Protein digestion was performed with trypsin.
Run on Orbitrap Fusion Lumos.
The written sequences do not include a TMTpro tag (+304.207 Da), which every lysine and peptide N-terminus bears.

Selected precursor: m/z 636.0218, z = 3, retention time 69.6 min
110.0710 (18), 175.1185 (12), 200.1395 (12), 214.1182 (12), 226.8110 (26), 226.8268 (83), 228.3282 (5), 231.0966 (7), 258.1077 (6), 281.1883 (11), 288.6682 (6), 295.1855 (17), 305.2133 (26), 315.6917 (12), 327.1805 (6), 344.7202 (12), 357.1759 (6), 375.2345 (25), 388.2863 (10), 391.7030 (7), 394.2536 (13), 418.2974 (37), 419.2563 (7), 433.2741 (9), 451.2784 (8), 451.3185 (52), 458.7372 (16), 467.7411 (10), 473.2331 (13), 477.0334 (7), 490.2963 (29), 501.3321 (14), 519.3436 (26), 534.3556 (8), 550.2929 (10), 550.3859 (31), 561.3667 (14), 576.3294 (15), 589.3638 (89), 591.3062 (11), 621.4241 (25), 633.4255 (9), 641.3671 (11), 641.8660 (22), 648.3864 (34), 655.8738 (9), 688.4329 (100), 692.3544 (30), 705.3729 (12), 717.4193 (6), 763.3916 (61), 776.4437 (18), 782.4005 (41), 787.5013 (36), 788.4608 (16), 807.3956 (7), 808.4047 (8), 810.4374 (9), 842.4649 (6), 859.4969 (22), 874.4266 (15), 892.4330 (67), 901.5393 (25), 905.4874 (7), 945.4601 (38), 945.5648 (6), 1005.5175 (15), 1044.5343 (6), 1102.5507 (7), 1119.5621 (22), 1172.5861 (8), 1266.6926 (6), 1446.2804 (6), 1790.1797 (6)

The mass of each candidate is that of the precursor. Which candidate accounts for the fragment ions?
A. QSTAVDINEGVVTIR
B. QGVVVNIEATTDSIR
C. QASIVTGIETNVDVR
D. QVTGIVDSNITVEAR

It is B, QGVVVNIEATTDSIR.

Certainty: confident
Labelled peaks:
  175.1185 y1
  305.2133 whole tag
  357.1759 int. NIE
  375.2345 y3
  433.2741 b1
  473.2331 y4-NH3
  490.2963 b2
  561.3667 a3
  589.3638 b3
  591.3062 y5
  688.4329 b4
  692.3544 y6
  763.3916 y7
  787.5013 b5
  874.4266 y8-H2O
  892.4330 y8
  901.5393 b6
  1005.5175 y9
  1119.5621 y10